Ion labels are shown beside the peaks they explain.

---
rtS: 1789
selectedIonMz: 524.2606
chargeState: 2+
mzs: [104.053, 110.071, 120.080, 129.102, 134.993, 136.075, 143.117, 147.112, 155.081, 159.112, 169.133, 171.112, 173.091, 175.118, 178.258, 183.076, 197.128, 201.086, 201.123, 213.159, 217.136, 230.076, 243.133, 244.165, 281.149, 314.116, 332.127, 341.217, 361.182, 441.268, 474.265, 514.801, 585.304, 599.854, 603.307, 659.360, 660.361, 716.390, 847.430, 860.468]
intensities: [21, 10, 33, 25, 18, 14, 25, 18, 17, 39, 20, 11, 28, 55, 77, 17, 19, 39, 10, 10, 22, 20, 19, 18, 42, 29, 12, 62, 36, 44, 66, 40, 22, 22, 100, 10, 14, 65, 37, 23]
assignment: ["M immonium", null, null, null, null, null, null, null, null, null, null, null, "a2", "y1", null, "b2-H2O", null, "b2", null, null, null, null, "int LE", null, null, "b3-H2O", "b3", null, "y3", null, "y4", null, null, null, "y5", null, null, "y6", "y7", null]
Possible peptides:
1. EAMLEIADR [very strong]
Mods: none | Elemental formula: C43H74N12O16S | Theoretical neutral mass: 1046.5066 Da | Mass error: +0.0 ppm | Intensity explained: 43% | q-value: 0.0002 | Order not fixed by the main ion series: E1-A2, A7-D8

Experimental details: The proteins underwent trypsin digestion. The mass spectrometer used was Orbitrap Fusion Lumos, with HCD as the fragmentation method.